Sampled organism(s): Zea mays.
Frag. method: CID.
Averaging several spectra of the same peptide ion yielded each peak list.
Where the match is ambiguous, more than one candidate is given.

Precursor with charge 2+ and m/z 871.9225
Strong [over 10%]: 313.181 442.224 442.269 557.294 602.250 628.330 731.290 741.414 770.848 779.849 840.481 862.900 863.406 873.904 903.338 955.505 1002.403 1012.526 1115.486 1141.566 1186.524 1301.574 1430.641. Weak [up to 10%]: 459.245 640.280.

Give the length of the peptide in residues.
Its length is 16 residues.

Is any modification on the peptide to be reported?
Yes, it bears carbamidomethylation on C5.

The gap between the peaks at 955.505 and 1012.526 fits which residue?
The gap comes to 57.021. The residue that fits is glycine (G), residue mass 57.021.

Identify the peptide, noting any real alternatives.
ALQEC(+57.02)EGDVLADPGLR, probability 99%

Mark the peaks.
| m/z | ion |
|---|---|
| 442.269 | y4 |
| 557.294 | y5 |
| 628.330 | y6 |
| 741.414 | y7 |
| 840.481 | y8 |
| 955.505 | y9 |
| 1012.526 | y10 |
| 1141.566 | y11 |
| 1430.641 | y13 |
| 779.849 | y14²⁺ |
| 313.181 | b3 |
| 442.224 | b4 |
| 602.250 | b5 |
| 731.290 | b6 |
| 903.338 | b8 |
| 1002.403 | b9 |
| 1115.486 | b10 |
| 1186.524 | b11 |
| 770.848 | y14-H2O²⁺ |
| 862.900 | precursor-H2O²⁺ |
| 863.406 | precursor-H2O²⁺ M+1 |

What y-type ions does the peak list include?
y4, y5, y6, y7, y8, y9, y10, y11, y13 and y14.

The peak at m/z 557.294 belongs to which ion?
m/z 557.294 is due to y5, that is, the last 5 residues (DPGLR), charge 1+.